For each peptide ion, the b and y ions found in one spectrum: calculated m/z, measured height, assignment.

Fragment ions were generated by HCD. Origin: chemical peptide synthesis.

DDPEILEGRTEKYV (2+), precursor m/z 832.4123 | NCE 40
118.086 ... 4% <y1+>
231.061 ... 24% <b2+>
281.150 ... 31% <y2+>
328.114 ... 64% <b3+>
409.245 ... 14% <y3+>
457.157 ... 82% <b4+>
538.287 ... 2% <y4+>
570.241 ... 18% <b5+>
639.335 ... 3% <y5+>
717.385 ... 6% <y12++>
795.436 ... 11% <y6+>
852.457 ... 75% <y7+>
981.500 ... 64% <y8+>
1094.584 ... 100% <y9+>
1207.668 ... 43% <y10+>
1336.711 ... 11% <y11+>

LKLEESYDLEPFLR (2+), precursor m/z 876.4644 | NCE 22
175.119 ... 17% <y1+>
242.186 ... 62% <b2+>
288.203 ... 4% <y2+>
355.270 ... 21% <b3+>
435.271 ... 2% <y3+>
484.313 ... 24% <b4+>
532.324 ... 100% <y4+>
613.356 ... 30% <b5+>
661.367 ... 30% <y5+>
700.388 ... 17% <b6+>
755.875 ... 9% <y12++>
774.451 ... 38% <y6+>
819.922 ... 30% <y13++>
863.451 ... 20% <b7+>
889.478 ... 32% <y7+>
978.478 ... 27% <b8+>
1052.541 ... 22% <y8+>
1091.562 ... 13% <b9+>
1139.573 ... 39% <y9+>
1220.604 ... 44% <b10+>
1268.616 ... 29% <y10+>
1317.657 ... 1% <b11+>
1397.658 ... 30% <y11+>
1464.726 ... 2% <b12+>
1510.742 ... 56% <y12+>
1577.810 ... 6% <b13+>

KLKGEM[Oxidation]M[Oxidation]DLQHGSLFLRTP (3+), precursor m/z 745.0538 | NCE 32
116.071 ... 16% <y1+>
217.118 ... 6% <y2+>
242.186 ... 34% <b2+>
370.281 ... 14% <b3+>
373.219 ... 13% <y3+>
427.303 ... 3% <b4+>
483.225 ... 8% <b8++>
486.303 ... 15% <y4+>
514.288 ... 76% <y9++>
539.767 ... 5% <b9++>
556.345 ... 5% <b5+>
578.317 ... 3% <y10++>
603.797 ... 4% <b10++>
633.372 ... 25% <y5+>
634.859 ... 16% <y11++>
672.326 ... 8% <b11++>
692.373 ... 5% <y12++>
700.837 ... 4% <b12++>
703.381 ... 10% <b6+>
744.353 ... 6% <b13++>
746.456 ... 22% <y6+>
833.488 ... 31% <y7+>
890.509 ... 100% <y8+>
996.487 ... 11% <y17++>
1027.568 ... 41% <y9+>
1155.627 ... 7% <y10+>

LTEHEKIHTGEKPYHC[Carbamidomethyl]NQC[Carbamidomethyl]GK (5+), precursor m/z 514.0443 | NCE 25
215.139 ... 50% <b2+>
364.165 ... 29% <y3+>
383.652 ... 40% <y6++>
388.496 ... 39% <y9+++>
468.581 ... 18% <b12+++>
492.223 ... 20% <y4+>
494.764 ... 18% <b8++>
526.898 ... 52% <y13+++>
572.584 ... 40% <y14+++>
582.240 ... 89% <y9++>
600.972 ... 59% <b15+++>
606.266 ... 32% <y5+>
610.279 ... 100% <y15+++>
610.283 ... 100% <b5+>
638.320 ... 28% <b11++>
646.287 ... 14% <y10++>
652.977 ... 14% <y16+++>
692.330 ... 16% <b17+++>
695.991 ... 25% <y17+++>
739.319 ... 26% <y12++>
741.678 ... 22% <y18+++>
766.297 ... 19% <y6+>
789.843 ... 14% <y13++>